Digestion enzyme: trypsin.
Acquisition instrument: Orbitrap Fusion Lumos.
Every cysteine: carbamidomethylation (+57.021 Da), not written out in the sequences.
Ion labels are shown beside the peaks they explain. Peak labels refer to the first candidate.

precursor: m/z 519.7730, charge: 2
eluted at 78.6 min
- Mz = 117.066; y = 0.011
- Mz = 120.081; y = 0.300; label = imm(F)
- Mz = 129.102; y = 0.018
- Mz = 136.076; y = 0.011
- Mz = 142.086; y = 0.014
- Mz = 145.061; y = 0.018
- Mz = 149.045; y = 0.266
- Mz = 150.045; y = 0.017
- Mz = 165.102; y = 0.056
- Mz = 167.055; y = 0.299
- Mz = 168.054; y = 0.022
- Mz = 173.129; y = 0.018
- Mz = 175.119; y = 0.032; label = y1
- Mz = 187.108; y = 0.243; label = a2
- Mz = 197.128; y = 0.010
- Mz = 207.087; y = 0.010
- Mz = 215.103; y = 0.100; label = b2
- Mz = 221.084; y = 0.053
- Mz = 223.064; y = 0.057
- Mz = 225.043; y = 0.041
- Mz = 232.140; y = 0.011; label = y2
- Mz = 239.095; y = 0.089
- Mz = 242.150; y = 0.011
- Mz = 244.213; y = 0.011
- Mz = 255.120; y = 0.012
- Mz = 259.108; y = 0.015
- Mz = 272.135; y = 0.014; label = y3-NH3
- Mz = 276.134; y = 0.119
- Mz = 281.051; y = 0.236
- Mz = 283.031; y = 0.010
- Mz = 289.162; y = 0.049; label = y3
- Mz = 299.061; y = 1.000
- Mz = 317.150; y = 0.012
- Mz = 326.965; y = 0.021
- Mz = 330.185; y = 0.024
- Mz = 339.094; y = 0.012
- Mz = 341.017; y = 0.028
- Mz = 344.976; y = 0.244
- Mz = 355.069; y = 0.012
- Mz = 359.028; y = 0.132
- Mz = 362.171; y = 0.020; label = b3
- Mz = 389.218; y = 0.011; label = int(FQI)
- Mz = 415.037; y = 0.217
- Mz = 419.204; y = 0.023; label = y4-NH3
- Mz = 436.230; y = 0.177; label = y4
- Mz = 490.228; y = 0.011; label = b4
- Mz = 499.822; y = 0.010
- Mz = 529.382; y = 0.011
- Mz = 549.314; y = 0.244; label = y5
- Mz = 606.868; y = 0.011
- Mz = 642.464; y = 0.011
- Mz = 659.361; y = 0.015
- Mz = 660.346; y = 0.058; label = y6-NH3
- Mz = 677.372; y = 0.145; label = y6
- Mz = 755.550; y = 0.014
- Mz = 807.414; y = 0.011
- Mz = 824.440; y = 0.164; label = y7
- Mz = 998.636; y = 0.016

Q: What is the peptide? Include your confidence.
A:
- DVFQIFGGR | 99%

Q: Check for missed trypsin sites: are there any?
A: No.